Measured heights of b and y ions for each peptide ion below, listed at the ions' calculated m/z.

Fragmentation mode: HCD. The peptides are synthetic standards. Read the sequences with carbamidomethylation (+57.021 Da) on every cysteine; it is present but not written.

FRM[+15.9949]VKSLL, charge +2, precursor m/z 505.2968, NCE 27
132.102 12 y1+
245.186 26 y2+
304.177 4 b2+
332.218 5 y3+
339.691 12 b5++
383.207 40 b6++
439.749 100 b7++
451.212 4 b3+
460.313 9 y4+
550.281 30 b4+
559.381 1 y5+
678.376 69 b5+
706.417 2 y6+
765.408 27 b6+
878.492 7 b7+

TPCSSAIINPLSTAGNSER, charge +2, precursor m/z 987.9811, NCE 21
175.119 11 y1+
199.108 4 b2+
359.138 4 b3+
391.194 7 y3+
446.170 10 b4+
533.202 12 b5+
562.258 21 y5+
604.240 30 b6+
633.295 11 y6+
717.324 66 b7+
734.343 19 y7+
821.375 27 y8+
830.408 70 b8+
888.931 22 y17++
937.457 24 y18++
944.451 48 b9+
1031.512 100 y10+
1145.555 89 y11+
1154.587 8 b11+
1241.620 6 b12+
1258.639 64 y12+
1342.667 4 b13+
1371.723 26 y13+
1442.760 13 y14+
1529.792 6 y15+
1616.824 9 y16+

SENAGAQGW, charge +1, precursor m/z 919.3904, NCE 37
205.097 88 y1+
217.082 100 b2+
262.119 45 y2+
331.125 84 b3+
390.177 11 y3+
402.162 33 b4+
459.183 21 b5+
530.221 20 b6+
658.279 2 b7+
715.301 2 b8+

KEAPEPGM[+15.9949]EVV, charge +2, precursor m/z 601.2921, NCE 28
118.086 11 y1+
217.155 15 y2+
258.145 3 b2+
329.182 31 b3+
346.197 2 y3+
355.179 2 b7++
426.235 3 b4+
428.697 16 b8++
493.218 49 b9++
542.753 37 b10++
550.254 1 y5+
555.277 100 b5+
647.307 53 y6+
652.330 3 b6+
709.352 10 b7+
856.387 21 b8+
873.402 10 y8+
944.439 4 y9+
985.430 76 b9+
1084.498 13 b10+

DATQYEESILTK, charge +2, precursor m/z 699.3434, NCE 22
147.113 17 y1+
187.071 24 b2+
248.160 29 y2+
288.119 32 b3+
361.245 29 y3+
416.178 27 b4+
474.329 12 y4+
555.787 28 y9++
561.361 21 y5+
579.241 25 b5+
606.311 88 y10++
641.830 4 y11++
708.284 8 b6+
819.446 57 y7+
982.509 100 y8+
1110.568 24 y9+
1211.615 10 y10+

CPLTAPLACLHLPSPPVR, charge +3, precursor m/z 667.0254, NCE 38
175.119 15 y1+
186.124 1 y3++
258.091 7 b2+
274.187 2 y2+
371.175 31 b3+
371.240 3 y3+
383.235 3 y7++
468.293 12 y4+
472.222 3 b4+
543.260 4 b5+
588.321 2 y10++
623.840 4 y11++
652.378 100 y6+
680.382 3 y12++
728.908 13 y13++
753.396 1 b7+
764.427 5 y14++
765.462 26 y7+
814.951 1 y15++
824.433 2 b8+
902.521 23 y8+
1015.605 7 y9+
1097.548 1 b10+
1175.635 7 y10+
1246.672 6 y11+
1359.757 2 y12+
1456.809 2 y13+

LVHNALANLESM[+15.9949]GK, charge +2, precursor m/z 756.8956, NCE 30
147.113 24 y1+
350.219 36 b3+
438.202 15 y4+
464.262 6 b4+
535.299 26 b5+
648.383 7 b6+
650.819 100 y12++
865.408 26 y8+
978.492 22 y9+
1049.530 21 y10+
1163.573 29 y11+
1300.631 7 y12+

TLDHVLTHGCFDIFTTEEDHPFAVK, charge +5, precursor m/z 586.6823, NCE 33
147.113 25 y1+
159.113 3 y3++
215.139 9 b2+
246.181 4 y2+
281.173 7 y5++
317.218 5 y3+
330.166 4 b3+
464.287 6 y4+
467.225 8 b4+
471.738 5 y8++
536.259 10 y9++
561.340 22 y5+
566.293 8 b5+
567.772 12 b10++
586.783 55 y10++
637.307 16 y11++
698.398 5 y6+
698.819 100 b12++
710.841 6 y12++
755.361 14 b13++
813.425 8 y7+
917.484 7 b8+
942.468 10 y8+
1071.510 6 y9+

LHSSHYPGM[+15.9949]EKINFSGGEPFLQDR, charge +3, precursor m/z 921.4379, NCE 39
175.119 76 y1+
251.150 100 b2+
290.146 11 y2+
338.182 18 b3+
418.204 14 y3+
425.214 6 b4+
440.209 6 b8++
531.289 20 y4+
562.273 16 b5+
725.337 29 b6+
775.410 83 y6+
961.474 10 y8+
1018.495 31 y9+
1019.489 27 y18++
1105.527 50 y10+
1252.596 32 y11+
1366.639 39 y12+
1479.723 14 y13+

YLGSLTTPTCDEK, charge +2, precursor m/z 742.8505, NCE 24
147.113 3 y1+
276.155 7 y2+
277.155 50 b2+
334.176 15 b3+
375.160 1 y6++
391.182 3 y3+
421.208 18 b4+
476.208 1 y8++
532.750 2 y9++
534.292 12 b5+
551.213 4 y4+
576.266 1 y10++
604.777 5 y11++
635.340 6 b6+
652.261 2 y5+
661.319 6 y12++
736.388 5 b7+
749.313 86 y6+
833.440 1 b8+
850.361 46 y7+
934.488 1 b9+
951.409 87 y8+
1064.493 27 y9+
1151.525 14 y10+
1208.546 100 y11+
1209.546 48 b11+
1321.630 3 y12+
1338.588 1 b12+

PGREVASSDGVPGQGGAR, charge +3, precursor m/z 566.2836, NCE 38
155.081 4 b2+
175.119 8 y1+
270.150 2 b5++
303.178 2 y3+
305.669 2 b6++
311.183 2 b3+
321.670 29 y7++
349.185 2 b7++
360.199 8 y4+
440.225 3 b4+
450.215 8 b9++
478.725 6 b10++
488.258 8 y5+
528.259 4 b11++
539.294 3 b5+
545.279 30 y6+
610.331 7 b6+
642.332 100 y7+
697.363 5 b7+
741.400 2 y8+
784.395 2 b8+
798.422 3 y9+
899.422 11 b9+
913.449 2 y10+
956.443 42 b10+
1055.512 6 b11+